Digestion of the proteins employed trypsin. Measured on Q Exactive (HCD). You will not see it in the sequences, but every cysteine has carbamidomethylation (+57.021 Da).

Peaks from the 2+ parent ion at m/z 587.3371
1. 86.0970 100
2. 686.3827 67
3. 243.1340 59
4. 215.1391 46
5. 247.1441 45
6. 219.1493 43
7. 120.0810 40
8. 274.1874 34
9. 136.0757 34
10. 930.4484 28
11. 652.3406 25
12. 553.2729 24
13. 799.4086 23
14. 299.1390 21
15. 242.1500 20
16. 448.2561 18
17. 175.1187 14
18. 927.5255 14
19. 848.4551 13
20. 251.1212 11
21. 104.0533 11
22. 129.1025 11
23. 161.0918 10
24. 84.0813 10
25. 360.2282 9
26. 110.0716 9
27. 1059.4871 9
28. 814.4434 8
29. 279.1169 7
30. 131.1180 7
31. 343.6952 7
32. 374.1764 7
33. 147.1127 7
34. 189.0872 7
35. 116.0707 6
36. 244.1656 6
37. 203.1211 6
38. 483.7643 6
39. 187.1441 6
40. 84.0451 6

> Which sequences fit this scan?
{"FVLQPVTDVR": 0.99}

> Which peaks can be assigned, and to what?
84.0451 [imm(Q-NH3)]; 86.0970 [imm(L/I)]; 120.0810 [imm(F)]; 175.1187 [y1]; 219.1493 [a2]; 242.1500 [int. LQ]; 247.1441 [b2]; 274.1874 [y2]; 343.6952 [y6²⁺]; 360.2282 [b3]; 686.3827 [y6]; 814.4434 [y7]; 927.5255 [y8]

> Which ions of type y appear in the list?
y1, y2, y6, y7 and y8.

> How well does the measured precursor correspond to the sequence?
The theoretical value, m/z 587.3350, yields a relative error of +3.7 ppm.

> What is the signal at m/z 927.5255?
The peak at m/z 927.5255 belongs to y8, i.e. the last 8 residues (LQPVTDVR), charge 1+.